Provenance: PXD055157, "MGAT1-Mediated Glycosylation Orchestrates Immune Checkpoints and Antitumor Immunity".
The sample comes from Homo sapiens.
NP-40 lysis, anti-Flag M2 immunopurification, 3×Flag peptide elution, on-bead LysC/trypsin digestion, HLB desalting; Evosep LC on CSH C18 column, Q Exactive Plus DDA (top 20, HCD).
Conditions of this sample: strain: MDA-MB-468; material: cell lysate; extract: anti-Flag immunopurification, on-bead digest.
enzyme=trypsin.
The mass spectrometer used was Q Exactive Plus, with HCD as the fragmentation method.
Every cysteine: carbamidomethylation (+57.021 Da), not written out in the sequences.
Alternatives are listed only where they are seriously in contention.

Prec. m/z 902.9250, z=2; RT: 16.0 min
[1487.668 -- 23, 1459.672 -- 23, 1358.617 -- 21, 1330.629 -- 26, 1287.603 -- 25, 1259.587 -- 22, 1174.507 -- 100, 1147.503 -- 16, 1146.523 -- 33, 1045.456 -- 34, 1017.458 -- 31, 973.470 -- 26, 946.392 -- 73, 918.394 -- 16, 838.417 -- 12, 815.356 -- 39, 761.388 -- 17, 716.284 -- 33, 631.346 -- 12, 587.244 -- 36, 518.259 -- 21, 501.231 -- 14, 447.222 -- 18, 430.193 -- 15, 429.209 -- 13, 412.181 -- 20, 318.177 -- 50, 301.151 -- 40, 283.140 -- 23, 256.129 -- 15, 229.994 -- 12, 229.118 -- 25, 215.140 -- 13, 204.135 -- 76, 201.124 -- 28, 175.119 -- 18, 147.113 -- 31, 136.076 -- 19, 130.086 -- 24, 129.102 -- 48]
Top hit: EERGDEVMVELAENGK [0.99]
Modifications: none; Cleavages seen: 12 of 15; Protein: Myosin-10 (MYH10, P35580); Position in protein: 52-67; Taxon: Homo sapiens; Observed mass: 1803.835 Da; Residues the ladder does not order: E2-D5
Assigned peaks: [(147.113, "y1"), (204.135, "y2"), (318.177, "y3"), (447.222, "y4"), (518.259, "y5"), (631.346, "y6"), (838.417, "y15^2"), (587.244, "b5"), (716.284, "b6"), (815.356, "b7"), (946.392, "b8"), (1045.456, "b9"), (1174.507, "b10"), (1287.603, "b11"), (1358.617, "b12"), (1487.668, "b13"), (129.102, "y1-H2O"), (130.086, "y1-NH3"), (301.151, "y3-NH3"), (429.209, "y4-H2O"), (430.193, "y4-NH3"), (501.231, "y5-NH3"), (973.470, "y9-NH3"), (918.394, "a8"), (1330.629, "a12"), (1459.672, "a13"), (201.124, "internal EV-CO"), (229.118, "internal EV")]